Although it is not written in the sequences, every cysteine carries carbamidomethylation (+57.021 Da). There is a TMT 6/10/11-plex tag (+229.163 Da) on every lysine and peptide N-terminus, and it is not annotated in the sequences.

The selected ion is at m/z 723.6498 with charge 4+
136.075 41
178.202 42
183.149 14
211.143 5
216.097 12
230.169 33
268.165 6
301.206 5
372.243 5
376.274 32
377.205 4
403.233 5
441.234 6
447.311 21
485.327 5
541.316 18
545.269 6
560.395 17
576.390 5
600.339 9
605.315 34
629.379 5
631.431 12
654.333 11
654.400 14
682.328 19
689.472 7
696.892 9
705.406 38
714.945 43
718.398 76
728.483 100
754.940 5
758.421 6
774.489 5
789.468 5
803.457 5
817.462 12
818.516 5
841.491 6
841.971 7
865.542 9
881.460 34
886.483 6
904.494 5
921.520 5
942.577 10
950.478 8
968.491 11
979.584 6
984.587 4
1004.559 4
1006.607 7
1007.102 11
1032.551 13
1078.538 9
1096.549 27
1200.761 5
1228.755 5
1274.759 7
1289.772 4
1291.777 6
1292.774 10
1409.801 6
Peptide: M[+15.9949]LDLYSQISSVPIGYNHPALAK
Confidence in the match: 99%
PTMs: oxidation on M1
Formula: C126[13C]8H213N29[15N]2O37S
Backbone bonds with an ion: 17 of 21
Species: Mus musculus
Order not shown by the fragments: L2-D3, P12-I13, G14-Y15
Fragment ions:
136.075,Imm-Y
183.149,int(PI-CO)
211.143,int(PI)
216.097,int(SQ)
230.169,intact tag
268.165,int(PIG)
376.274,y_1
377.205,b_1
447.311,y_2
541.316,b_3-CH4SO
545.269,int(PIGYN)
560.395,y_3
600.339,y_9²⁺
605.315,b_3
631.431,y_4
654.400,b_4-CH4SO
682.328,int(PIGYNH)
696.892,y_11-NH3²⁺
705.406,y_11²⁺
718.398,b_4
728.483,y_5
754.940,y_12²⁺
817.462,b_5-CH4SO
841.971,y_14²⁺
865.542,y_6
881.460,b_5
904.494,b_6-CH4SO
950.478,b_6-H2O
968.491,b_6
979.584,y_7
1032.551,b_7-CH4SO
1078.538,b_7-H2O
1096.549,b_7
1409.801,y_11

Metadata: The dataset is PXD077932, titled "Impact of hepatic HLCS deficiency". The sample was sourced from Mus musculus. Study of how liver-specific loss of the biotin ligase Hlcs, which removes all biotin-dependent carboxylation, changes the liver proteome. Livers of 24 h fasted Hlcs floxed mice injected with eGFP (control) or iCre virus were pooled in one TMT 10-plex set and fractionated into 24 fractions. Liver lysed in 8 M urea/TEAB, digested with LysC and trypsin, TMT 10-plex labelled, basic pH reverse-phase fractionation into 24 fractions, each run 2 h on Easy nLC 1200 with Orbitrap Fusion Lumos, HCD MS2. Sample conditions: run type: fraction series; material: liver; genotype: Hlcs floxed; time: 24 h fasted; tmt mix: eGFP-injected control and iCre-injected Hlcs liver knockout; fraction: 12. Digestion protease: trypsin. Acquisition details: instrument Orbitrap Fusion Lumos, fragmentation HCD.